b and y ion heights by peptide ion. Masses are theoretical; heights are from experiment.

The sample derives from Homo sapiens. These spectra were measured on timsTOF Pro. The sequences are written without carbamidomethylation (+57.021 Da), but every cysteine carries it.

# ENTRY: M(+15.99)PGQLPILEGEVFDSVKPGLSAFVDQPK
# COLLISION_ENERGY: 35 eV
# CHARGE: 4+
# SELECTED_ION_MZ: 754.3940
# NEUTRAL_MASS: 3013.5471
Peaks
446.232, 716 "y8(2+)"
543.260, 999 "b5"
579.811, 882 "y11(2+)"
586.320, 461 "y5"
643.859, 377 "y12(2+)"
693.393, 516 "y13(2+)"
733.388, 394 "y6"
736.909, 549 "y14(2+)"
753.396, 278 "b7"
794.422, 566 "y15(2+)"
804.425, 549 "y7"
866.480, 511 "b8"
867.957, 477 "y16(2+)"
917.491, 305 "y17(2+)"
995.523, 211 "b9"
1052.545, 344 "b10"
1141.590, 255 "b22(2+)"
1286.710, 422 "y12"

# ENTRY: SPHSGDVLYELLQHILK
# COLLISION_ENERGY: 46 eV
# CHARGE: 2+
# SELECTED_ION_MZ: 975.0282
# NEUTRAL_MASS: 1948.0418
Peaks
409.183, 229 "b4"
510.340, 696 "y4"
581.231, 532 "b6"
680.300, 999 "b7"
751.482, 729 "y6"
793.384, 647 "b8"
993.609, 852 "y8"
1198.574, 188 "b11"
1269.757, 868 "y10"

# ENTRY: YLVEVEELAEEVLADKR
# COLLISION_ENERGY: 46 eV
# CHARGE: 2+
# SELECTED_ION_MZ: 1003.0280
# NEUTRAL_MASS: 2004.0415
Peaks
277.155, 658 "b2"
303.214, 981 "y2"
376.223, 652 "b3"
418.241, 676 "y3"
489.278, 464 "y4"
505.266, 452 "b4"
602.362, 353 "y5"
604.334, 458 "b5"
701.430, 958 "y6"
733.377, 370 "b6"
862.419, 999 "b7"
959.516, 576 "y8"
975.503, 217 "b8"
1030.553, 276 "y9"
1046.540, 123 "b9"
1143.637, 288 "y10"
1272.679, 570 "y11"
1401.722, 488 "y12"